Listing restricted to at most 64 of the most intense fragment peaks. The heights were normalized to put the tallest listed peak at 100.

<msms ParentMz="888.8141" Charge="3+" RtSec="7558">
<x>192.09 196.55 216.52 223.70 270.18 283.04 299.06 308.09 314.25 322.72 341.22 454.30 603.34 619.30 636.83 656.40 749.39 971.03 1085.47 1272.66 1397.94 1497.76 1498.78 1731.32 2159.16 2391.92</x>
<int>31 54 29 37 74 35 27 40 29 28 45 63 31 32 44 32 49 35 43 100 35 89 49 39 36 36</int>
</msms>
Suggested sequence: GVLIAILDTGVDPGAPGMQVTTEGKPK (60%)
Measured neutral mass: 2663.420 Da
Assignments:
270.18	b3
454.30	b5
636.83	y12^2
749.39	y15^2
1272.66	y12
1497.76	y15

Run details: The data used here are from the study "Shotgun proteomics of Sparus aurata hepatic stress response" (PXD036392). Sample from Sparus aurata. The sample: material: liver; trial: overcrowding; time: 54 days. Proteins were cut into peptides with trypsin. Recorded on Q Exactive.